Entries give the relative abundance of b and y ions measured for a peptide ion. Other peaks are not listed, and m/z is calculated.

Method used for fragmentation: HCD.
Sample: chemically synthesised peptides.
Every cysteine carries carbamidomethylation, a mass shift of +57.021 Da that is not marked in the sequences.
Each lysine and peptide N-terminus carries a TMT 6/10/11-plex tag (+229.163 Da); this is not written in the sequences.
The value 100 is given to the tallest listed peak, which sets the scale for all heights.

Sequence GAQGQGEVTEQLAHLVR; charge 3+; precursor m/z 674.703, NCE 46
mz[175.119]=48 = y1
mz[262.669]=10 = y4(2+)
mz[274.187]=19 = y2
mz[287.192]=23 = b1
mz[298.187]=2 = y5(2+)
mz[358.229]=86 = b2
mz[387.271]=25 = y3
mz[486.287]=100 = b3
mz[524.330]=27 = y4
mz[543.309]=63 = b4
mz[595.367]=35 = y5
mz[671.367]=52 = b5
mz[708.452]=21 = y6
mz[728.389]=54 = b6
mz[836.510]=19 = y7
mz[857.431]=58 = b7
mz[956.500]=6 = b8
mz[965.553]=13 = y8
mz[1057.548]=1 = b9
mz[1066.600]=15 = y9
mz[1165.669]=4 = y10
mz[1186.590]=2 = b10
mz[1314.649]=1 = b11
mz[1351.733]=1 = y12

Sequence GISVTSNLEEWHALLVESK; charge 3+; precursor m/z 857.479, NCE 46
mz[287.192]=48 = b1
mz[376.276]=32 = y1
mz[400.276]=48 = b2
mz[463.308]=37 = y2
mz[487.308]=100 = b3
mz[586.376]=78 = b4
mz[592.350]=23 = y3
mz[687.424]=53 = b5
mz[691.419]=17 = y4
mz[774.456]=35 = b6
mz[804.503]=10 = y5
mz[888.499]=83 = b7
mz[917.587]=5 = y6
mz[988.624]=4 = y7
mz[1001.583]=21 = b8
mz[1130.625]=24 = b9
mz[1259.668]=17 = b10
mz[1445.747]=1 = b11

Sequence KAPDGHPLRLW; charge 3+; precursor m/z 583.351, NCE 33
mz[205.097]=5 = y1
mz[294.218]=9 = b1(2+)
mz[318.181]=2 = y2
mz[329.736]=16 = b2(2+)
mz[342.713]=2 = y5(2+)
mz[378.263]=1 = b3(2+)
mz[411.243]=1 = y6(2+)
mz[435.776]=100 = b4(2+)
mz[439.753]=3 = y7(2+)
mz[464.287]=9 = b5(2+)
mz[474.282]=2 = y3
mz[532.816]=37 = b6(2+)
mz[545.793]=3 = y9(2+)
mz[581.343]=2 = b7(2+)
mz[637.885]=4 = b8(2+)
mz[658.465]=2 = b2
mz[684.419]=29 = y5
mz[821.478]=2 = y6
mz[870.545]=3 = b4
mz[878.500]=30 = y7
mz[927.566]=1 = b5
mz[993.526]=1 = y8
mz[1090.579]=5 = y9
mz[1161.616]=2 = y10

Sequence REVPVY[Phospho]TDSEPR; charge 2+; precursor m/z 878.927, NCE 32
mz[175.119]=8 = y1
mz[272.172]=100 = y2
mz[386.271]=14 = b1
mz[401.214]=2 = y3
mz[488.246]=54 = y4
mz[515.314]=14 = b2
mz[603.273]=2 = y5
mz[614.382]=35 = b3
mz[635.308]=3 = b8(2+)
mz[704.321]=2 = y6
mz[743.345]=2 = b10(2+)
mz[810.503]=2 = b5
mz[1143.472]=19 = y9
mz[1242.540]=4 = y10
mz[1269.608]=18 = b8
mz[1371.583]=1 = y11
mz[1485.682]=10 = b10

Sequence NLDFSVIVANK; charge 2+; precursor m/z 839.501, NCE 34
mz[344.213]=39 = b1
mz[376.276]=49 = y1
mz[457.297]=27 = b2
mz[490.319]=29 = y2
mz[561.356]=68 = y3
mz[572.324]=100 = b3
mz[660.424]=44 = y4
mz[719.393]=26 = b4
mz[773.508]=56 = y5
mz[806.425]=47 = b5
mz[872.577]=17 = y6
mz[905.493]=55 = b6
mz[959.609]=24 = y7
mz[1018.577]=38 = b7
mz[1106.677]=44 = y8
mz[1117.646]=41 = b8
mz[1188.683]=16 = b9
mz[1221.704]=23 = y9
mz[1302.725]=8 = b10
mz[1334.788]=13 = y10

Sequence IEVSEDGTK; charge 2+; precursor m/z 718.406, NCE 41
mz[343.254]=47 = b1
mz[376.276]=35 = y1
mz[472.297]=97 = b2
mz[477.323]=11 = y2
mz[534.345]=100 = y3
mz[571.365]=30 = b3
mz[649.372]=20 = y4
mz[658.397]=18 = b4
mz[778.414]=10 = y5
mz[787.440]=14 = b5
mz[865.446]=32 = y6
mz[902.467]=50 = b6
mz[959.488]=9 = b7
mz[964.515]=17 = y7
mz[1060.536]=6 = b8
mz[1093.557]=21 = y8

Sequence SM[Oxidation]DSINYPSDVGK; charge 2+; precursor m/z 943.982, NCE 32
mz[317.202]=17 = b1
mz[376.276]=26 = y1
mz[433.297]=50 = y2
mz[464.238]=4 = b2
mz[532.366]=81 = y3
mz[579.265]=26 = b3
mz[647.393]=10 = y4
mz[666.297]=10 = b4
mz[734.425]=8 = y5
mz[779.381]=10 = b5
mz[831.477]=100 = y6
mz[893.424]=15 = b6
mz[994.541]=25 = y7
mz[1056.487]=13 = b7
mz[1108.584]=21 = y8
mz[1153.540]=2 = b8
mz[1221.668]=4 = y9
mz[1308.700]=15 = y10
mz[1355.599]=4 = b10
mz[1423.727]=2 = y11

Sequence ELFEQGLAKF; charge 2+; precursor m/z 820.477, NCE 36
mz[359.213]=100 = b1
mz[472.297]=83 = b2
mz[523.344]=51 = y2
mz[594.381]=52 = y3
mz[619.365]=51 = b3
mz[707.465]=17 = y4
mz[737.937]=48 = b9(2+)
mz[748.408]=69 = b4
mz[764.487]=73 = y5
mz[876.466]=48 = b5
mz[892.545]=43 = y6
mz[933.488]=62 = b6
mz[1021.588]=43 = y7
mz[1046.572]=52 = b7
mz[1117.609]=43 = b8
mz[1168.656]=39 = y8
mz[1281.740]=33 = y9

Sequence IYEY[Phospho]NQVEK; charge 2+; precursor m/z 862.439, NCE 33
mz[343.254]=100 = b1
mz[376.276]=64 = y1
mz[505.318]=43 = y2
mz[506.318]=44 = b2
mz[604.387]=18 = y3
mz[635.360]=27 = b3
mz[732.445]=8 = y4
mz[846.488]=12 = y5
mz[992.433]=10 = b5
mz[1089.518]=10 = y6
mz[1120.491]=12 = b6
mz[1218.561]=16 = y7
mz[1219.560]=25 = b7
mz[1348.602]=19 = b8
mz[1381.624]=52 = y8

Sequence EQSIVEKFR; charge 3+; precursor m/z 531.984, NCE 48
mz[175.119]=77 = y1
mz[322.187]=16 = y2
mz[340.226]=13 = y3(2+)
mz[359.213]=67 = b1
mz[404.748]=3 = y4(2+)
mz[454.282]=3 = y5(2+)
mz[487.271]=74 = b2
mz[510.824]=3 = y6(2+)
mz[554.340]=3 = y7(2+)
mz[574.303]=100 = b3
mz[618.369]=4 = y8(2+)
mz[636.882]=2 = b7(2+)
mz[679.445]=8 = y3
mz[687.387]=30 = b4
mz[786.456]=13 = b5
mz[808.488]=6 = y4
mz[907.556]=9 = y5
mz[915.498]=9 = b6
mz[1020.640]=3 = y6
mz[1107.672]=5 = y7
mz[1235.731]=3 = y8

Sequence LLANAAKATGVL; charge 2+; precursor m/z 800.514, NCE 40
mz[132.102]=7 = y1
mz[231.170]=21 = y2
mz[343.254]=100 = b1
mz[456.338]=56 = b2
mz[527.375]=33 = b3
mz[570.879]=31 = b7(2+)
mz[606.397]=27 = b8(2+)
mz[641.418]=32 = b4
mz[656.921]=16 = b9(2+)
mz[685.432]=46 = b10(2+)
mz[712.456]=31 = b5
mz[783.493]=21 = b6
mz[817.534]=18 = y6
mz[888.572]=12 = y7
mz[959.609]=10 = y8
mz[1257.773]=8 = y11

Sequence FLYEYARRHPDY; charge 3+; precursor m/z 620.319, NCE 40
mz[182.081]=7 = y1
mz[297.108]=20 = y2
mz[377.239]=76 = b1
mz[394.161]=41 = y3
mz[457.733]=28 = y7(2+)
mz[490.323]=100 = b2
mz[531.220]=4 = y4
mz[539.265]=14 = y8(2+)
mz[586.819]=14 = b7(2+)
mz[603.786]=4 = y9(2+)
mz[653.386]=54 = b3
mz[664.869]=11 = b8(2+)
mz[685.318]=2 = y10(2+)
mz[687.321]=8 = y5
mz[741.860]=6 = y11(2+)
mz[782.429]=50 = b4
mz[945.492]=10 = b5
mz[1016.529]=6 = b6

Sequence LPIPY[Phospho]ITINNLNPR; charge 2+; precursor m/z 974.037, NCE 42
mz[175.119]=12 = y1
mz[272.172]=36 = y2
mz[343.254]=100 = b1
mz[386.215]=10 = y3
mz[440.307]=31 = b2
mz[471.262]=1 = y8(2+)
mz[499.299]=8 = y4
mz[553.391]=31 = b3
mz[613.342]=10 = y5
mz[697.845]=2 = y11(2+)
mz[727.385]=11 = y6
mz[840.469]=8 = y7
mz[893.474]=3 = b5
mz[941.516]=11 = y8
mz[1006.558]=1 = b6
mz[1054.600]=6 = y9
mz[1394.683]=9 = y11
mz[1604.820]=5 = y13

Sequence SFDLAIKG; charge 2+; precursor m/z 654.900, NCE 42
mz[317.202]=29 = b1
mz[433.297]=42 = y2
mz[464.271]=10 = b2
mz[546.381]=22 = y3
mz[579.298]=100 = b3
mz[617.418]=21 = y4
mz[692.382]=36 = b4
mz[730.502]=19 = y5
mz[763.419]=51 = b5
mz[845.529]=6 = y6
mz[876.503]=15 = b6
mz[992.598]=3 = y7